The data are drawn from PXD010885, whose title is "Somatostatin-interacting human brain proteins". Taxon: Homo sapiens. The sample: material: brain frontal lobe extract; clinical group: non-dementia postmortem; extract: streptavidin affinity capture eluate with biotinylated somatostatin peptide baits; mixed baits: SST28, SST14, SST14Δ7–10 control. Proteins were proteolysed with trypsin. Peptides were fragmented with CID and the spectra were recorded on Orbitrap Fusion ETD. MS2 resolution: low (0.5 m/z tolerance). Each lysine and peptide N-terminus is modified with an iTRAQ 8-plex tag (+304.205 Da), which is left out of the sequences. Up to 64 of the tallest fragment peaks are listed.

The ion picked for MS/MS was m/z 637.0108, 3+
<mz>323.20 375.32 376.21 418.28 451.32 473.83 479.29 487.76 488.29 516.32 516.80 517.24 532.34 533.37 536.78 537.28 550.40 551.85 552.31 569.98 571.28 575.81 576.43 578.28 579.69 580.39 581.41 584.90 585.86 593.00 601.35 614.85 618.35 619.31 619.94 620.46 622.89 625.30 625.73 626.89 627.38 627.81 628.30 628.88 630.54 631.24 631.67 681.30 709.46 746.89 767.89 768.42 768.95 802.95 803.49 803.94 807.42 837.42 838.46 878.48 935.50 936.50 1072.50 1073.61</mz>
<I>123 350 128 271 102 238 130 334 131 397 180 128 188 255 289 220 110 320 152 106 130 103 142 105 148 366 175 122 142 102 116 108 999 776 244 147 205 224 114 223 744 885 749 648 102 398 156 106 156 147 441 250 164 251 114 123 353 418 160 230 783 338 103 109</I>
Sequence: LYQQHGAGLFDVTR, probability 99%
Modified residues: only the fixed ones; Chemical formula: C79[13C]7H133N24[15N]O24; Theoretical neutral mass: 1908.0160 Da; Error: -2.9 ppm; Backbone bonds with an ion: 8 of 13; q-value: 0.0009; Protein: Tripeptidyl-peptidase 1 (TPP1, O14773); Taxon: Homo sapiens; Stretches of unproven order: Y2-Q3, L9-D11, V12-R14
What each peak is: 375.32 y3, 376.21 y3 isotope, 418.28 b1, 487.76 b5²⁺, 516.32 b6²⁺, 536.78 y10²⁺, 551.85 b7²⁺, 580.39 b8²⁺, 627.81 b9-H2O²⁺, 631.24 prec-H2O³⁺, 709.46 b3, 767.89 b11²⁺, 807.42 y7, 837.42 b4, 838.46 b4 isotope, 878.48 y8, 935.50 y9, 936.50 y9 isotope, 1072.50 y10